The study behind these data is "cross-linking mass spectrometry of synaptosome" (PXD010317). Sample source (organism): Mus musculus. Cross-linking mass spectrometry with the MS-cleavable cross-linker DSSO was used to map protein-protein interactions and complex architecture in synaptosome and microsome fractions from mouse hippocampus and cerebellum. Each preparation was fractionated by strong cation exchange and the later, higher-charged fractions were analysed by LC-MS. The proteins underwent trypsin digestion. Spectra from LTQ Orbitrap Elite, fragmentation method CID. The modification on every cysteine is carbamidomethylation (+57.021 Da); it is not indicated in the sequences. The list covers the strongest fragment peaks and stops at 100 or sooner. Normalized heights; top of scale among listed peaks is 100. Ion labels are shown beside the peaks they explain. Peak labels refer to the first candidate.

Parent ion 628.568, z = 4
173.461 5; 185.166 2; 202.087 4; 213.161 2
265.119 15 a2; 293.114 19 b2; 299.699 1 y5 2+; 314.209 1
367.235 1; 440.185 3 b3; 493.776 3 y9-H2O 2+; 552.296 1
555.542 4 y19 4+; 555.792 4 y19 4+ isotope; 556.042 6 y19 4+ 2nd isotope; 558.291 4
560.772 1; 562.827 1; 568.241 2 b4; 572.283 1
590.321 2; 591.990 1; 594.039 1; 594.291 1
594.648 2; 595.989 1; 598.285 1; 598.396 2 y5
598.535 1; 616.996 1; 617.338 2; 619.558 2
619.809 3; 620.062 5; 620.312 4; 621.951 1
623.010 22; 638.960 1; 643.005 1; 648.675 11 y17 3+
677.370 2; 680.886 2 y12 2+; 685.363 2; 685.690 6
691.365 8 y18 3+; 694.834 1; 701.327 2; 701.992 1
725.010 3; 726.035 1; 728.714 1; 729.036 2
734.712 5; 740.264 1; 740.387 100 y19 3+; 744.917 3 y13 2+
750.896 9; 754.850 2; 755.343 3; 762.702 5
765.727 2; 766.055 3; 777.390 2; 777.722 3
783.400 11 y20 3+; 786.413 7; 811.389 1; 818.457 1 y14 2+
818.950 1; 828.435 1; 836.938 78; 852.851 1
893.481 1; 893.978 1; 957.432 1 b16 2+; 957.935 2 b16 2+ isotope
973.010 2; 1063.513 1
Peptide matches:
1. YEFQGNHFQVTRGDYAPILQK - 45%
2. YEFQGNHFQVTRGDYAPIIQK - 45%
These differ only by I and L, which have the same mass.
Measured neutral mass: 2510.243 Da